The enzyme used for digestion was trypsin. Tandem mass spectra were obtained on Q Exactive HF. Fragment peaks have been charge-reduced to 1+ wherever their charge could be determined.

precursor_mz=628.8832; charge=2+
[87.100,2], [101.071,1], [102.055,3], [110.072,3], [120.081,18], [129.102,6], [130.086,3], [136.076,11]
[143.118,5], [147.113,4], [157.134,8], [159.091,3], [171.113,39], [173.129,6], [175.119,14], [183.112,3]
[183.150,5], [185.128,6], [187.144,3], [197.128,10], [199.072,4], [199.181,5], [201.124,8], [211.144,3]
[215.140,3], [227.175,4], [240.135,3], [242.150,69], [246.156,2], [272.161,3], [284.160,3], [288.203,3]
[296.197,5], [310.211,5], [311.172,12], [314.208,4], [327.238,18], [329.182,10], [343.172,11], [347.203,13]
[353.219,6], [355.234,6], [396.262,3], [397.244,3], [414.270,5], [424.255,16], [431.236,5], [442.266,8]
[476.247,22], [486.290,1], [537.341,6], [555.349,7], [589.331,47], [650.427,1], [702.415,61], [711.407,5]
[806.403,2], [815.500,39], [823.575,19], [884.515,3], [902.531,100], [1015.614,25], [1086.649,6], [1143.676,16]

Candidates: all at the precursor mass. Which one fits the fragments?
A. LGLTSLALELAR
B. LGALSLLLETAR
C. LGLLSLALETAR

Option: B; peptide: LGALSLLLETAR.

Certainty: high, 99%
Fragment matches: 102.055 is Imm-E, 143.118 is a2, 157.134 is internal AL-CO, 171.113 is b2, 173.129 is internal LS-CO, 175.119 is y1, 183.112 is internal LS-H2O, 185.128 is internal AL, 199.181 is internal LL-CO, 201.124 is internal LS, 227.175 is internal LL, 242.150 is b3, 246.156 is y2, 272.161 is internal ALS, 296.197 is internal LSL-H2O, 314.208 is internal LSL, 327.238 is a4, 329.182 is internal GALS, 347.203 is y3, 355.234 is b4, 414.270 is a5, 424.255 is b5-H2O, 442.266 is b5, 476.247 is y4, 537.341 is b6-H2O, 555.349 is b6, 589.331 is y5, 650.427 is b7-H2O, 702.415 is y6, 815.500 is y7, 884.515 is y8-H2O, 902.531 is y8, 1015.614 is y9, 1086.649 is y10, 1143.676 is y11